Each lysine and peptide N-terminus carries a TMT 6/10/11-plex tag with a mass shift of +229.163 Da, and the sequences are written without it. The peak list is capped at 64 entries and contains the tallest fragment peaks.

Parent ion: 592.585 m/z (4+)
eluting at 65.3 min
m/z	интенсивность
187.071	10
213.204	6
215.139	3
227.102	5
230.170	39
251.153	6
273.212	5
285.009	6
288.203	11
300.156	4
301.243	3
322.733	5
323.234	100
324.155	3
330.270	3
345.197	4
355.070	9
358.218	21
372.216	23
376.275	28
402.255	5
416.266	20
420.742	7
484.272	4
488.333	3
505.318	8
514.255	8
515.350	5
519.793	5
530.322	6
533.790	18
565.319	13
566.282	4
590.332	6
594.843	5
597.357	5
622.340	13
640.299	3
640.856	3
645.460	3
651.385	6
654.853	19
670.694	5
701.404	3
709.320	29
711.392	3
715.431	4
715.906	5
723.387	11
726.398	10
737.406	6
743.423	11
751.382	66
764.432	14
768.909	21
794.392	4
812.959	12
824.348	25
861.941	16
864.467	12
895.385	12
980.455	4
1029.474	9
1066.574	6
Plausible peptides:
#1 DRLEPPEIELDADLRK (prob. 99%)
Molecular formula: C98[13C]8H177N25[15N]2O33
Calculated monoisotopic mass: 2366.3211 Da
Intensity explained: 57%
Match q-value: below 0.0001
Protein match: Titin (TTN, A0A5F5PKC5)
Position in protein: 25990-26005
Taxon: Equus caballus
Neutral mass: 2366.311 Da
Fragment ions: 187.071 -> int. DA; 227.102 -> int. EP; 230.170 -> intact tag; 251.153 -> b2++; 300.156 -> int. LDA; 323.234 -> y3++; 324.155 -> int. EPP; 345.197 -> b1; 372.216 -> b4++; 376.275 -> y1; 416.266 -> y5++; 420.742 -> b5++; 484.272 -> b2-NH3; 515.350 -> y2-NH3; 530.322 -> y7++; 533.790 -> b7++; 566.282 -> int. PPEIE; 590.332 -> b8++; 594.843 -> y8++; 597.357 -> b3-NH3; 645.460 -> y3; 651.385 -> y9++; 654.853 -> b9++; 711.392 -> b10++; 715.431 -> a4; 715.906 -> y10++; 726.398 -> b4-NH3; 743.423 -> b4; 764.432 -> y11++; 768.909 -> b11++; 812.959 -> y12++; 861.941 -> b13++; 1066.574 -> b7

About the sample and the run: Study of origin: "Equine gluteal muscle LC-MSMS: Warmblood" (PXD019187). Material from Equus caballus was analysed. Sample details: strain: Warmblood; material: gluteus medius muscle; mixed groups: myofibrillar myopathy and control horses in one TMT10 set; extract: RIPA buffer protein extract, tryptic peptides. The peptides result from digestion with trypsin. Note that the instrument was Q Exactive HF.